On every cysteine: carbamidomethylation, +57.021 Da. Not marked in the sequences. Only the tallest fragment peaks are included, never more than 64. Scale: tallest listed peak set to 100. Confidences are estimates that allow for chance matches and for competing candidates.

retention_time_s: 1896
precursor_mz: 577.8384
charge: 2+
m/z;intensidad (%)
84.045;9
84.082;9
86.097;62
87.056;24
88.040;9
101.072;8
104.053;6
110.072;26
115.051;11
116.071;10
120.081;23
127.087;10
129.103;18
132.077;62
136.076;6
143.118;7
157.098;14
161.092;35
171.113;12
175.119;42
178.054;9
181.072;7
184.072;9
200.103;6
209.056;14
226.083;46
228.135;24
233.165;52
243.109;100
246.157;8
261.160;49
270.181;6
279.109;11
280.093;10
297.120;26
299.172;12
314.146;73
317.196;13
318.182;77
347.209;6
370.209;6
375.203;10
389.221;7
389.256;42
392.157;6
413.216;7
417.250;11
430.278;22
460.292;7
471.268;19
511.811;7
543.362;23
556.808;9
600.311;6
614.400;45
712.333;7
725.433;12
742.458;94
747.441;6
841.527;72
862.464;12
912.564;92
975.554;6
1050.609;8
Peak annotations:
175.119: y1
246.157: y2
317.196: y3
430.278: y4
543.362: y5
614.400: y6
742.458: y7
841.527: y8
912.564: y9
243.109: b2
314.146: b3
413.216: b4
725.433: y7-NH3
226.083: b2-NH3
297.120: b3-NH3
87.056: a1
143.118: int AV-CO
171.113: int AV
200.103: int QA
228.135: int VQ
299.172: int QAV
370.209: int AVQA
84.045: imm(Q-NH3)
86.097: imm(L/I)
101.072: imm(Q)
Ranking:
1. NQAVQAILAAR: 99%
Mods: none
Precursor error: +4.8 ppm
Share of listed intensity explained: 56%
Protein match: OmpA-like domain-containing protein (NITINOP_1832, A0A0S4KR14)
Protein positions: 607-617
Protein's organism: Candidatus Nitrospira

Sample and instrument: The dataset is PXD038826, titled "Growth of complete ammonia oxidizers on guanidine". Species of origin: Candidatus Nitrospira inopinata. Peptides were produced with trypsin as the protease. MS2 spectra: HCD, acquired on Q Exactive HF.